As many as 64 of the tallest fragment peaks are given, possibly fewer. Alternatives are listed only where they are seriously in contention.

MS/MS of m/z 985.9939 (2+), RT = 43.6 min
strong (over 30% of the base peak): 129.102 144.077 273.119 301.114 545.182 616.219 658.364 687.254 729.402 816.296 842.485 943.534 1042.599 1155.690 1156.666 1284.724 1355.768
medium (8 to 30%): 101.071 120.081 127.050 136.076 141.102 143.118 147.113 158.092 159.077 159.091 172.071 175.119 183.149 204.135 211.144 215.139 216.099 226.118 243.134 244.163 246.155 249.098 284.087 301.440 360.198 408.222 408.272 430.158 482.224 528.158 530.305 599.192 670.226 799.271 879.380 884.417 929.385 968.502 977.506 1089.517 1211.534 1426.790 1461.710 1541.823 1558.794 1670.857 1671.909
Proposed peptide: NE[Carbamidomethyl]EDAAELVTLAQAVNAR
Probability: 0.45
Competing matches: [Carbamidomethyl]-NEEDAAELVTLAQAVNAR (0.30); anything else (0.25)
Marked peaks for the leading candidate: 101.071 immonium Q; 158.092 y1-NH3; 175.119 y1; 215.139 internal TL; 243.134 internal EL; 246.155 y2; 273.119 a2; 284.087 b2-NH3; 301.114 b2; 360.198 y3; 430.158 b3; 528.158 b4-NH3; 530.305 y5; 545.182 b4; 599.192 b5-NH3; 616.219 b5; 658.364 y6; 670.226 b6-NH3; 687.254 b6; 729.402 y7; 799.271 b7-NH3; 816.296 b7; 842.485 y8; 929.385 b8; 943.534 y9; 1042.599 y10; 1155.690 y11; 1284.724 y12; 1355.768 y13; 1426.790 y14; 1541.823 y15; 1670.857 y16

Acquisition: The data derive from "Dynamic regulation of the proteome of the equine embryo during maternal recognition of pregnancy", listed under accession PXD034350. The material is from Equus caballus. The sample: material: embryo (conceptus). The digest was prepared with trypsin. Fragmentation was carried out by HCD, with Q Exactive HF as the instrument.